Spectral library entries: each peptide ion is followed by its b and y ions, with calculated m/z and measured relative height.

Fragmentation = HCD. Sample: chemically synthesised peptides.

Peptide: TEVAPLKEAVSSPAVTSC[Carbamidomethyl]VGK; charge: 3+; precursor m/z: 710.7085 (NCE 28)
147.113 <20> = y1,
204.134 <67> = y2,
231.098 <609> = b2,
303.203 <27> = y3,
330.166 <333> = b3,
370.221 <5> = b7^2,
375.694 <11> = y7^2,
401.203 <210> = b4,
434.742 <20> = b8^2,
459.739 <1000> = y9^2,
463.233 <53> = y4,
470.261 <89> = b9^2,
498.256 <14> = b5,
503.255 <145> = y10^2,
519.795 <42> = b10^2,
546.771 <9> = y11^2,
550.265 <117> = y5,
563.311 <35> = b11^2,
596.306 <4> = y12^2,
606.827 <16> = b12^2,
611.340 <34> = b6,
651.313 <346> = y6,
690.872 <23> = b14^2,
739.435 <5> = b7,
740.406 <7> = b15^2,
750.381 <255> = y7,
760.393 <30> = y15^2,
790.930 <12> = b16^2,
816.935 <10> = y16^2,
821.419 <181> = y8,
865.461 <261> = y17^2,
868.477 <28> = b8,
900.980 <158> = y18^2,
918.471 <673> = y9,
939.515 <144> = b9,
950.514 <157> = y19^2,
1005.503 <98> = y10,
1038.583 <115> = b10,
1092.535 <174> = y11,
1125.615 <42> = b11,
1191.604 <28> = y12,
1212.647 <93> = b12,
1262.641 <18> = y13,
1380.737 <11> = b14,
1391.683 <15> = y14

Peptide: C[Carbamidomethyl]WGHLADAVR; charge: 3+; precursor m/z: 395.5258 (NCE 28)
173.116 <9> = y3^2,
175.119 <212> = y1,
266.148 <6> = y5^2,
271.102 <111> = b4^2,
274.187 <122> = y2,
322.690 <23> = y6^2,
327.644 <60> = b5^2,
345.224 <487> = y3,
347.117 <48> = b2,
363.163 <28> = b6^2,
391.219 <255> = y7^2,
404.139 <58> = b3,
419.730 <650> = y8^2,
420.677 <28> = b7^2,
456.195 <9> = b8^2,
460.251 <726> = y4,
512.770 <185> = y9^2,
531.289 <1000> = y5,
541.198 <349> = b4,
644.373 <567> = y6,
654.282 <24> = b5,
781.432 <23> = y7,
838.453 <51> = y8,
840.346 <8> = b7,
911.383 <6> = b8

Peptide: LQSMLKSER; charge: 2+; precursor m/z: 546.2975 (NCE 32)
175.119 <134> = y1,
242.150 <269> = b2,
304.162 <13> = y2,
316.690 <28> = y5^2,
329.182 <92> = b3,
382.210 <21> = y6^2,
391.194 <128> = y3,
425.726 <161> = y7^2,
460.222 <15> = b4,
489.755 <203> = y8^2,
519.289 <197> = y4,
573.307 <11> = b5,
632.373 <186> = y5,
763.413 <165> = y6,
850.445 <1000> = y7,
978.504 <68> = y8

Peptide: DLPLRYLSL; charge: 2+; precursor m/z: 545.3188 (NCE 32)
132.102 <199> = y1,
219.134 <239> = y2,
229.118 <89> = b2,
326.171 <26> = b3,
431.263 <629> = y7^2,
651.382 <144> = y5,
758.420 <61> = b6,
764.466 <198> = y6,
861.519 <1000> = y7,
871.504 <119> = b7,
958.536 <42> = b8

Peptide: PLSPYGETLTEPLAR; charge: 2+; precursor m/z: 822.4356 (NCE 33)
175.119 <301> = y1,
211.144 <721> = b2,
246.156 <54> = y2,
298.176 <681> = b3,
456.293 <580> = y4,
585.336 <148> = y5,
673.851 <464> = y12^2,
686.383 <377> = y6,
717.367 <251> = y13^2,
744.356 <85> = b7,
799.467 <287> = y7,
900.515 <541> = y8,
958.488 <63> = b9,
1029.557 <179> = y9,
1086.579 <722> = y10,
1249.642 <365> = y11,
1346.695 <1000> = y12,
1433.727 <444> = y13,
1546.811 <65> = y14

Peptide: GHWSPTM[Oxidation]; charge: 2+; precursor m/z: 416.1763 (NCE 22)
166.053 <1000> = y1,
195.088 <251> = b2,
267.101 <130> = y2,
283.130 <18> = b5^2,
333.653 <33> = b6^2,
364.154 <174> = y3,
381.167 <206> = b3,
451.186 <37> = y4,
468.199 <381> = b4,
565.252 <75> = b5,
637.265 <13> = y5,
666.299 <424> = b6

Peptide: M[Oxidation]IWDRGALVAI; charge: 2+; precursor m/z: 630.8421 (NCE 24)
132.102 <366> = y1,
203.139 <667> = y2,
261.127 <65> = b2,
302.207 <151> = y3,
423.700 <199> = b7^2,
480.242 <626> = b8^2,
529.776 <705> = b9^2,
565.295 <384> = b10^2,
814.478 <74> = y8,
846.393 <297> = b7,
959.477 <1000> = b8,
1000.557 <233> = y9,
1058.545 <694> = b9,
1129.582 <235> = b10

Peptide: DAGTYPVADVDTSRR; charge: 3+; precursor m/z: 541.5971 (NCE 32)
175.119 <97> = y1,
187.071 <211> = b2,
244.093 <91> = b3,
260.154 <25> = y4^2,
345.140 <62> = b4,
367.201 <111> = y6^2,
424.715 <16> = y7^2,
460.233 <52> = y8^2,
508.204 <11> = b5,
509.767 <59> = y9^2,
519.300 <63> = y4,
558.294 <1000> = y10^2,
634.327 <14> = y5,
639.826 <345> = y11^2,
690.349 <117> = y12^2,
704.325 <22> = b7,
718.860 <505> = y13^2,
733.395 <34> = y6,
754.379 <58> = y14^2,
848.422 <11> = y7,
919.459 <11> = y8

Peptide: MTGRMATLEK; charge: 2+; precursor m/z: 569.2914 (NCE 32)
147.113 <969> = y1,
233.095 <101> = b2,
276.155 <385> = y2,
324.651 <14> = b6^2,
375.175 <56> = b7^2,
389.239 <123> = y3,
431.717 <43> = b8^2,
446.218 <107> = b4,
453.247 <59> = y8^2,
490.287 <61> = y4,
496.239 <23> = b9^2,
503.771 <161> = y9^2,
577.258 <47> = b5,
648.296 <152> = b6,
692.365 <63> = y6,
749.343 <547> = b7,
862.427 <835> = b8,
905.487 <138> = y8,
991.470 <1000> = b9,
1006.535 <138> = y9